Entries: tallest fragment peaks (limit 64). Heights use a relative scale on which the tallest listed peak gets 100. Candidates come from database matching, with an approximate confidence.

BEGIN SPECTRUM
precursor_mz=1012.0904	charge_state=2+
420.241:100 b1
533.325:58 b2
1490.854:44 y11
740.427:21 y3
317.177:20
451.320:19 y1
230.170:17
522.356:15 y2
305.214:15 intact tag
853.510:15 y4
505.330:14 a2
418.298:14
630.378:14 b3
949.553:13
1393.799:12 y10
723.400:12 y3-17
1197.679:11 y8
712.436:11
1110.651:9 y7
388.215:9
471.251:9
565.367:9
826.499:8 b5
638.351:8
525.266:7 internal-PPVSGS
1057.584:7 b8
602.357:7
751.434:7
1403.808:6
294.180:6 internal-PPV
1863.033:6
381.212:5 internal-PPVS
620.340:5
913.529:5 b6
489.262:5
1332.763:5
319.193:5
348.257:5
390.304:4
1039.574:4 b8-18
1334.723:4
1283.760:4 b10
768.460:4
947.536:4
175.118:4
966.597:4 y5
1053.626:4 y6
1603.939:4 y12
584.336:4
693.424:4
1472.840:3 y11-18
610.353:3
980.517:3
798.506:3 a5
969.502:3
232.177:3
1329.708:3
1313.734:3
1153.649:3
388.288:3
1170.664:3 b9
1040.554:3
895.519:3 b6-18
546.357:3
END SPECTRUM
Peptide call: (tmtpro)-DLPPVSGSIIW(diox)AK(tmtpro) (highly likely)
Bonds covered: 11 of 12 | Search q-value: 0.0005 | Order taken from the database: P4-V5

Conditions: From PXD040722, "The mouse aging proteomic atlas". Organism of origin: Mus musculus. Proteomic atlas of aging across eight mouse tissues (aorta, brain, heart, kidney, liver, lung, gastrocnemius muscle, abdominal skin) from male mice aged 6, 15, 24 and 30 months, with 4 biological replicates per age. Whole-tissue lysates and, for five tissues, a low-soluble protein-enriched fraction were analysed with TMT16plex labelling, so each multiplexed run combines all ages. Conditions of this sample: strain: C57BL/6J; genotype: wild type; mixed in run: ages 6, 15, 24 and 30 months. The digestion used trypsin. The instrument in this experiment was Orbitrap Fusion Lumos.